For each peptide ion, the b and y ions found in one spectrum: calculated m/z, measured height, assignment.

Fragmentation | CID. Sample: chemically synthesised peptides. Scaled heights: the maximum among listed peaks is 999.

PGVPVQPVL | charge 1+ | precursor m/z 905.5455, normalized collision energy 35
328.223=50 y3 / 351.203=20 b4 / 450.271=100 b5 / 456.282=90 y4 / 578.330=999 b6 / 652.403=919 y6 / 675.382=70 b7 / 751.471=90 y7 / 774.451=579 b8 / 808.493=30 y8

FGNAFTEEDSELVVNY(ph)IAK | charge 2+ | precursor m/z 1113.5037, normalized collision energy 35
319.140=10 b3 / 331.234=30 y3 / 390.177=150 b4 / 537.246=170 b5 / 564.789=370 y9(2+) / 574.264=200 y4 / 608.305=50 y10(2+) / 638.293=130 b6 / 665.818=230 y11(2+) / 688.307=739 y5 /
730.339=70 y12(2+) / 767.336=320 b7 / 787.375=999 y6 / 794.861=40 y13(2+) / 845.385=180 y14(2+) / 886.443=739 y7 / 896.378=180 b8 / 918.919=200 y15(2+) / 954.437=150 y16(2+) / 999.527=519 y8 /
1011.405=669 b9 / 1039.969=300 y18(2+) / 1098.438=480 b10 / 1128.570=80 y9 / 1215.602=490 y10 / 1227.480=200 b11 / 1330.629=380 y11 / 1340.564=320 b12 / 1439.633=400 b13 / 1459.672=330 y12 /
1538.701=420 b14 / 1588.714=300 y13 / 1689.762=410 y14 / 1836.830=50 y15 / 1895.774=100 b16 / 1907.867=30 y16

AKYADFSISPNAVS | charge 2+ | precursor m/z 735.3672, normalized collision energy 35
363.203=10 b3 / 390.198=10 y4 / 434.240=60 b4 / 487.251=240 y5 / 492.245=20 b9(2+) / 540.772=70 b10(2+) / 549.267=110 b5 / 574.283=649 y6 / 597.793=40 b11(2+) / 633.312=210 b12(2+) /
682.846=549 b13(2+) / 687.367=60 y7 / 696.335=260 b6 / 699.849=50 y13(2+) / 774.399=160 y8 / 783.367=90 b7 / 896.451=999 b8 / 921.468=90 y9 / 983.483=360 b9 / 1036.495=60 y10 /
1080.536=10 b10 / 1107.532=20 y11 / 1194.579=40 b11 / 1265.616=130 b12 / 1270.595=50 y12

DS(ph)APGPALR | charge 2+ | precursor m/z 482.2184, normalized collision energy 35
175.119=50 y1 / 228.650=20 y4(2+) / 257.161=60 y5(2+) / 283.033=50 b2 / 288.203=40 y2 / 305.687=190 y6(2+) / 341.206=30 y7(2+) / 354.070=160 b3 / 359.240=10 y3 / 424.705=130 y8(2+) /
451.122=30 b4 / 456.293=90 y4 / 508.144=30 b5 / 513.314=80 y5 / 610.367=999 y6 / 676.234=10 b7 / 681.404=80 y7 / 789.318=20 b8

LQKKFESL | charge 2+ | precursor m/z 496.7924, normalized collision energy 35
219.134=130 y2 / 242.150=340 b2 / 348.177=20 y3 / 370.245=20 b3 / 376.221=20 y6(2+) / 387.729=40 b6(2+) / 431.245=639 b7(2+) / 440.250=639 y7(2+) / 623.340=260 y5 / 645.408=50 b5 /
751.435=999 y6 / 774.451=180 b6 / 861.483=40 b7 / 879.493=60 y7

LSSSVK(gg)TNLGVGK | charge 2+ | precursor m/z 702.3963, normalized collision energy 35
201.123=10 b2 / 204.134=110 y2 / 303.203=120 y3 / 358.701=10 b6(2+) / 360.224=300 y4 / 375.187=10 b4 / 466.246=120 b8(2+) / 473.308=200 y5 / 474.256=140 b5 / 515.306=160 y9(2+) /
522.788=20 b9(2+) / 551.299=30 b10(2+) / 558.822=380 y10(2+) / 587.351=310 y6 / 600.833=10 b11(2+) / 602.338=999 y11(2+) / 629.344=50 b12(2+) / 645.854=879 y12(2+) / 688.399=779 y7 / 716.394=250 b6 /
817.441=120 b7 / 930.537=919 y8 / 931.484=559 b8 / 1029.605=170 y9 / 1044.568=200 b9 / 1101.590=80 b10 / 1116.637=90 y10 / 1200.658=430 b11 / 1203.669=50 y11 / 1257.680=60 b12

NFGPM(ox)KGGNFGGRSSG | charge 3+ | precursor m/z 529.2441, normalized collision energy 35
262.119=140 b2 / 319.140=50 b3 / 334.162=40 y7(2+) / 391.183=10 y8(2+) / 460.208=40 b9(2+) / 463.226=50 y5 / 512.252=100 y11(2+) / 520.247=180 y6 / 562.253=10 b11(2+) / 563.228=10 b5 /
634.296=180 y13(2+) / 662.807=999 y14(2+) / 667.316=50 y7 / 668.814=10 b13(2+) / 805.366=20 b8 / 919.409=10 b9

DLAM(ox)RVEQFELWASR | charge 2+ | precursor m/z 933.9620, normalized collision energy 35
632.352=143 y5 / 803.390=71 b13(2+) / 831.403=71 b7 / 876.448=999 y14(2+) / 1036.521=143 y8

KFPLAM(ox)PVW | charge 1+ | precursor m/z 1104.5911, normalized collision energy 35
401.218=130 y3 / 486.307=50 b4 / 548.254=130 y4 / 557.345=180 b5 / 619.291=30 y5 / 704.380=430 b6 / 801.433=20 b7 / 829.428=999 y7 / 900.501=529 b8 / 976.496=310 y8

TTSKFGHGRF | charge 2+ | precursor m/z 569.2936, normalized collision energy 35
290.135=18 b3 / 311.663=36 b6(2+) / 322.187=18 y2 / 360.682=54 y6(2+) / 379.209=200 y3 / 418.230=36 b4 / 424.730=145 y7(2+) / 468.246=763 y8(2+) / 486.754=381 b9(2+) / 516.268=182 y4 /
518.770=218 y9(2+) / 573.289=54 y5 / 622.320=54 b6 / 720.358=999 y6 / 759.378=164 b7 / 816.400=36 b8 / 848.453=54 y7 / 935.485=164 y8

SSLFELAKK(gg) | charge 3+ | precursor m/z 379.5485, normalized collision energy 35
175.071=170 b2 / 261.156=110 y1 / 287.190=20 y4(2+) / 288.155=20 b3 / 351.711=10 y5(2+) / 389.251=30 y2 / 425.245=460 y6(2+) / 460.288=90 y3 / 481.787=999 y7(2+) / 525.303=90 y8(2+) /
564.266=10 b5 / 573.372=110 y4 / 702.414=130 y5 / 849.483=10 y6

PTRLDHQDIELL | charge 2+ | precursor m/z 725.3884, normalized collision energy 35
245.186=23 y2 / 355.209=23 b3 / 374.229=23 y3 / 424.722=103 b7(2+) / 468.293=34 b4 / 482.236=241 b8(2+) / 487.313=23 y4 / 538.778=230 b9(2+) / 583.320=207 b5 / 602.340=46 y5 /
603.299=815 b10(2+) / 626.338=34 y10(2+) / 659.841=999 b11(2+) / 676.862=23 y11(2+) / 720.379=34 b6 / 848.437=103 b7 / 867.457=126 y7 / 963.464=126 b8 / 982.484=23 y8 / 1076.548=126 b9 /
1095.568=11 y9 / 1205.591=34 b10

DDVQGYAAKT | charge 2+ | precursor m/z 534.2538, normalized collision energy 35
231.061=89 b2 / 248.160=375 y2 / 319.198=107 y3 / 330.130=339 b3 / 369.693=18 y7(2+) / 390.235=285 y4 / 419.227=143 y8(2+) / 458.188=250 b4 / 474.725=428 b9(2+) / 476.740=18 y9(2+) /
515.210=178 b5 / 553.298=89 y5 / 610.320=767 y6 / 678.273=660 b6 / 738.378=518 y7 / 749.310=232 b7 / 820.347=999 b8 / 837.446=143 y8 / 948.442=589 b9

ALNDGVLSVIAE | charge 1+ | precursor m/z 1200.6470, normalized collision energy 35
414.198=23 b4 / 431.250=23 y4 / 518.282=23 y5 / 570.288=57 b6 / 631.366=57 y6 / 683.372=218 b7 / 770.404=126 b8 / 787.456=69 y8 / 869.473=528 b9 / 902.483=23 y9 /
982.557=999 b10 / 1016.526=80 y10 / 1053.594=700 b11 / 1129.610=103 y11